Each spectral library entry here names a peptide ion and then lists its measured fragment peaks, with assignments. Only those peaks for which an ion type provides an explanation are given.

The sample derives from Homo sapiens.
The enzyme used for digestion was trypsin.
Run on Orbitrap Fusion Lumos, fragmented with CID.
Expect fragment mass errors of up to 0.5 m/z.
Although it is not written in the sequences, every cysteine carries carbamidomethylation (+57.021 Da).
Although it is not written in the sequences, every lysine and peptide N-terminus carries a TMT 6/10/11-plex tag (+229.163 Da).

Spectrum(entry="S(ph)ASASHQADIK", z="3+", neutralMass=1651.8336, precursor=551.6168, peak_mz=[376.5, 416.7, 425.8, 440.8, 471.0, 476.2, 480.8, 489.7, 525.2, 527.3, 533.9, 545.7, 582.8, 590.3, 604.3, 605.3, 615.3, 628.9, 639.4, 675.4, 803.4], i=[56, 12, 14, 52, 13, 32, 13, 100, 53, 11, 32, 19, 32, 9, 43, 4, 9, 5, 11, 80, 20], assignment=["y1", "b6-H2O²⁺", "b6²⁺", "b7-H3PO4²⁺", "y6²⁺", "b8-H3PO4²⁺", "b7-H2O²⁺", "b7²⁺ or y2", "b8²⁺", "a3", "b9-H3PO4²⁺", "precursor-H2O³⁺", "b9²⁺", "b10-H3PO4²⁺", "y3", "y3 13C", "b5-H3PO4", "y10²⁺", "b10²⁺", "y4", "y5"])
Match confidence: 85%
Competing matches: SAS(ph)ASHQADIK - 15%